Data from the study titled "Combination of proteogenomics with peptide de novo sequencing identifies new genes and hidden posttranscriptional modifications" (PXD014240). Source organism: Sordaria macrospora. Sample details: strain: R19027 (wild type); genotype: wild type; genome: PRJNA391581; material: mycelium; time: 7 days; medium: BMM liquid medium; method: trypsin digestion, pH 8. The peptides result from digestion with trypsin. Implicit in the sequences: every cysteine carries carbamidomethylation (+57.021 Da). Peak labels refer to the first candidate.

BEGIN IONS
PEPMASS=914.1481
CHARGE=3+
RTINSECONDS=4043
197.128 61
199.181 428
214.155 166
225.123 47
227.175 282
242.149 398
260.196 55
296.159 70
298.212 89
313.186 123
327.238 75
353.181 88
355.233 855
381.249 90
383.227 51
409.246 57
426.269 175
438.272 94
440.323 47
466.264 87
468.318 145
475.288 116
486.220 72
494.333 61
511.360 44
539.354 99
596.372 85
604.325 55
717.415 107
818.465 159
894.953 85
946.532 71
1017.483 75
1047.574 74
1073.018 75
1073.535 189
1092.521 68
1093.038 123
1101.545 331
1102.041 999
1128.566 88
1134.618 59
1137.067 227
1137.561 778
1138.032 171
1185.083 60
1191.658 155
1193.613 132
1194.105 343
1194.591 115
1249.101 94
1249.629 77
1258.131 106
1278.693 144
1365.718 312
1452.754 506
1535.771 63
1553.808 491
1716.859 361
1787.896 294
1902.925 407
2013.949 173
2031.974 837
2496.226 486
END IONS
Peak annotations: 355.23 [b3], 2031.97 [y19], 1452.75 [y14], 1553.81 [y15], 2496.23 [y24-18], 199.18 [a2], 1902.93 [y18], 242.15 [int LQ], 1716.86 [y16], 1194.11 [y23^2 M+1], 1101.55 [y21^2], 1365.72 [y13], 1787.90 [y17], 227.18 [b2], 1137.07 [y22^2], 426.27 [int LQLA], 2013.95 [y19-18], 214.16 [int LQ-28], 818.47 [y7], 1191.66 [y11], 468.32 [b4], 1278.69 [y12], 1193.61 [y23^2], 313.19 [int QLA], 1093.04 [y21-17^2], 475.29 [y4], 717.42 [y6], 539.35 [b5], 1249.10 [y24-17^2], 596.37 [b6], 327.24 [a3], 1073.02 [y20^2], 1092.52 [y21-18^2], 1535.77 [y15-18], 1185.08 [y23-17^2], 1134.62 [y10], 260.20 [y2], 604.33 [y5], 440.32 [a4], 511.36 [a5]
Assignment: LLQLAGIEDAYTSSSGSTKTLENTLK 99%
Mass error: +1.7 ppm; Matched intensity: 71%; Bonds covered: 20 of 25; Source protein: Small ribosomal subunit protein uS5 (SMACR_07419, A0A8S8ZMB3); Protein positions: 197-222; Observed mass: 2739.422 Da; Residues the ladder does not order: S17-K19, N23-T24, L25-K26